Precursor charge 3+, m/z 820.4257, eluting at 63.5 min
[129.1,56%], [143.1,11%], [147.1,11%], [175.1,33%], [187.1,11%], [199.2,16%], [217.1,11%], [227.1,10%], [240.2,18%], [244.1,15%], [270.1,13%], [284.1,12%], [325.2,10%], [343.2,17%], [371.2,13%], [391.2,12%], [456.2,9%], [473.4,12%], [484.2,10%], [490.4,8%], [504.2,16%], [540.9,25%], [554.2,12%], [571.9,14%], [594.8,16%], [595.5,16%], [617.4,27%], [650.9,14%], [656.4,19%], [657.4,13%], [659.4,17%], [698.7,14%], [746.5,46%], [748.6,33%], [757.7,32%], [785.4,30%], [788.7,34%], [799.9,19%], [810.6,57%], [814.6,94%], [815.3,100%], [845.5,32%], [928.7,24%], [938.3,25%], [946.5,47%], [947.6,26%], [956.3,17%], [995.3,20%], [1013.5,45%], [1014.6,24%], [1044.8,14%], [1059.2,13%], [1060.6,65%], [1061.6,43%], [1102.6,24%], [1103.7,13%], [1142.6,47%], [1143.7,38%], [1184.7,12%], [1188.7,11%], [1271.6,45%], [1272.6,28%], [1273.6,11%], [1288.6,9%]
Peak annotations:
175.1 → y1 +R
391.2 → y3 +TD
504.2 → y4 +L
617.4 → y5 +L
746.5 → y6 +E
845.5 → y7 +V
946.5 → y8 +T
1060.6 → y9 +N
1188.7 → y10 +K
594.8 → y10 2+
659.4 → y11 2+ +E
938.3 → y16 2+
1059.2 → y18 2+ +LE
187.1 → b2 +VS
343.2 → b3 +R
456.2 → b4 +L
656.4 → b6 +EA
785.4 → b7 +E
1013.5 → b9 +LD
1142.6 → b10 +E
571.9 → b10 2+
1271.6 → b11 +E
757.7 → b13 2+ +KN
325.2 → b3-H2O
748.6 → b13-H2O 2+
814.6 → parent-H2O 3+
947.6 → y8 13C
1014.6 → b9 13C
1061.6 → y9 13C
1143.7 → b10 13C
1272.6 → b11 13C
Suggested sequence: VSRLEAELDEEKNTVELLTDR [very strong]
PTMs: none
Chemical formula: C103H175N29O40
Calculated monoisotopic mass: 2458.2551 Da
Precursor error: +0.1 ppm
Matched intensity: 58%
Observed mass: 2458.255 Da

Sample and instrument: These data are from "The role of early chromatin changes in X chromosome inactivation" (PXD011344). Biological source: Mus musculus. Sample details: strain: TX1072 female embryonic stem cell line or derived clone; material: embryonic stem cell nuclear extract; extract: anti-FLAG immunoprecipitation, on-bead digest. Cleavage enzyme: trypsin. These are HCD spectra acquired on Orbitrap Fusion. The fragment scans are low resolution (about ±0.5 m/z).